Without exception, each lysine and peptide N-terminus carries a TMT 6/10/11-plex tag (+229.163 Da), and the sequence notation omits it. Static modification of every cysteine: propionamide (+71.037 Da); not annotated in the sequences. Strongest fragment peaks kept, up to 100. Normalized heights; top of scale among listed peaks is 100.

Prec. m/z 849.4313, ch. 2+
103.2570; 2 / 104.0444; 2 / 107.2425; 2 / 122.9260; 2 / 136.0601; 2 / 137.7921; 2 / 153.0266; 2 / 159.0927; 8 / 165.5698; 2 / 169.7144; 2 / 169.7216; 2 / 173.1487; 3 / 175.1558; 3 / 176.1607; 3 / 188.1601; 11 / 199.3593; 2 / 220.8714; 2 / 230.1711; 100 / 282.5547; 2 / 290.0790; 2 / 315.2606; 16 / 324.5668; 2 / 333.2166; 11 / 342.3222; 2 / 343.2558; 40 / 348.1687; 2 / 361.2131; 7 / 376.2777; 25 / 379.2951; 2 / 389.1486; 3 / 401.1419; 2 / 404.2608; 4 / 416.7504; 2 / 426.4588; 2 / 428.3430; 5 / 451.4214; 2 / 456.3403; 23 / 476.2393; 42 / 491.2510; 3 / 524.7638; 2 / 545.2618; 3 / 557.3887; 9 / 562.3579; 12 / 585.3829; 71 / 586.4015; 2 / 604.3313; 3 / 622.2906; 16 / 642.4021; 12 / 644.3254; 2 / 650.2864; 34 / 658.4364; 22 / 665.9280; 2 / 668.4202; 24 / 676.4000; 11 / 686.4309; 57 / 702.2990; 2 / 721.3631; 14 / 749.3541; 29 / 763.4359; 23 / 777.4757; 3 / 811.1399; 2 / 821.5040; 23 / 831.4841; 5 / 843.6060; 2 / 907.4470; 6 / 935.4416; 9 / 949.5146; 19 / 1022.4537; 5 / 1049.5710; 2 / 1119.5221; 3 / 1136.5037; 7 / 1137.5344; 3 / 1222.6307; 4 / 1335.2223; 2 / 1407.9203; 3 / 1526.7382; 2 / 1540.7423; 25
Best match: MDCVWSNWK (confident)
Modified residues: only the fixed ones
Calculated monoisotopic mass: 1696.8471 Da
Precursor error: +0.5 ppm
Cleavages seen: 8 of 8
Protein match: Reticulon (Rtn1, A3QM89)
Protein's organism: Mus musculus
Assigned peaks:
y1 376.2777
y2 562.3579
y3 676.4000
y4 763.4359
y5 949.5146
y7 1222.6307
b1 361.2131
b2 476.2393
b3 650.2864
b4 749.3541
b5 935.4416
b7 1136.5037
a1 333.2166
a3 622.2906
a4 721.3631
a5 907.4470
int. DCV 389.1486
W immonium 159.0927
whole tag 230.1711

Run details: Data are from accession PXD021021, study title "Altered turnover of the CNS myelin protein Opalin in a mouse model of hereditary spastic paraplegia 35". Sample origin: Mus musculus. Myelin purified from brain by sucrose gradient; acetone precipitation, DTT reduction, acrylamide alkylation, trypsin digestion, TMTsixplex labelling, OFFGEL fractionation (12 fractions), StageTip desalting; Easy-nLC C18 60 min gradient, Orbitrap Velos HCD top10. Recorded for this sample: material: brain myelin; mixed conditions: wild type and FA2H knockout at 6, 13 and 17 months. Digestion enzyme: trypsin. Acquisition was done on LTQ Orbitrap Velos. Fragment m/z values are singly charged equivalents where a charge could be assigned, and as recorded otherwise.